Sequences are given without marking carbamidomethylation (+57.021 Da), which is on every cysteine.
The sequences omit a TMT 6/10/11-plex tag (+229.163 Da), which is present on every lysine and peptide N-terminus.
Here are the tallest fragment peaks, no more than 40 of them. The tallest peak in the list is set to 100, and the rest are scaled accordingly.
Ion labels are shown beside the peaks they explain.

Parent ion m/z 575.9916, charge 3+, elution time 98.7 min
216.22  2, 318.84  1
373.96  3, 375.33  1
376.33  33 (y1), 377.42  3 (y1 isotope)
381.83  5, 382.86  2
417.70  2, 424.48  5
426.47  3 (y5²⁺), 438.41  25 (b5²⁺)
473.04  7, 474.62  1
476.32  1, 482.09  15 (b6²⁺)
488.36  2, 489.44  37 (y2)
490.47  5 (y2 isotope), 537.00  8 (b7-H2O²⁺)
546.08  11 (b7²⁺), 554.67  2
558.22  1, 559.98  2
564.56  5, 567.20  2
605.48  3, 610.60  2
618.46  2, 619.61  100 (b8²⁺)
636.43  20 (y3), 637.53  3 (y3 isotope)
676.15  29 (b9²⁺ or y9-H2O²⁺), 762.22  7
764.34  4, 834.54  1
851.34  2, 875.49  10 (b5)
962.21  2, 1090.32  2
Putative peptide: QM[+15.9949]EQISQFLK
Certainty: near certain
Modified residues: oxidation on M2
Precursor mass error: -0.4 ppm
Matched intensity: 81%
Bonds covered: 5 of 9
Organism: Homo sapiens

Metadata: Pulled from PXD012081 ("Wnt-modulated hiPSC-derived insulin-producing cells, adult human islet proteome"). The sample originates from Homo sapiens. The sample: run type: fraction series; material: hiPSC-derived pancreatic endocrine cells and adult pancreatic islets (mixed in TMT pool); extract: basic pH reversed-phase peptide fraction. Digestion protease: trypsin. Which instrument and fragmentation? Orbitrap Fusion and CID. Fragment tolerance: 0.5 m/z.